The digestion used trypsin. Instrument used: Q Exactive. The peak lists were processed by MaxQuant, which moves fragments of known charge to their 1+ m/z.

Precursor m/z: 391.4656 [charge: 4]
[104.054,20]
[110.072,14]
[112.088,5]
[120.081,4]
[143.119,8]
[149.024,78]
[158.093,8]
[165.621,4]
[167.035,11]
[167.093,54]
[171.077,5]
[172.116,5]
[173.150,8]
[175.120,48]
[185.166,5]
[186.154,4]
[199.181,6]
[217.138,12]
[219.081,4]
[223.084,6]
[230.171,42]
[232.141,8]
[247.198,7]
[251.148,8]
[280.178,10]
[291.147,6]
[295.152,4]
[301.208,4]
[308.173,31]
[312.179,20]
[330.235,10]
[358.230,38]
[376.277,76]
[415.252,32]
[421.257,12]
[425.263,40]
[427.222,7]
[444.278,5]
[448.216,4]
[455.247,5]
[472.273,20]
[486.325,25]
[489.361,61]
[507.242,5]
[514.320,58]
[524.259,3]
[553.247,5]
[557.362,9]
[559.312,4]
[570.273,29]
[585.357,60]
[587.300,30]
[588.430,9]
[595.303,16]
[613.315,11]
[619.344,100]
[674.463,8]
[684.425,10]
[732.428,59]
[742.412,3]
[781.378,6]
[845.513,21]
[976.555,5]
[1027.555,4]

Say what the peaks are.
175.120 y1 | 312.179 y2 | 425.263 y3 | 619.344 y4 | 732.428 y5 | 845.513 y6 | 976.555 y7 | 358.230 b1 | 472.273 b2 | 587.300 b3 | 158.093 y1-NH3 | 295.152 y2-NH3 | 455.247 b2-NH3 | 570.273 b3-NH3 | 330.235 a1 | 444.278 a2 | 421.257 internal-ILH(cam) | 104.054 M immonium | 110.072 H immonium | 112.088 R-NH3 immonium | 230.171 intact tag

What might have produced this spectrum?
(tmt)-QNDMILH(cam)LHR
Reliability: high
Could also be: none

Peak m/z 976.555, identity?
You are looking at y7 at m/z 976.555, which corresponds to the last 7 residues (MILHLHR), charge 1+.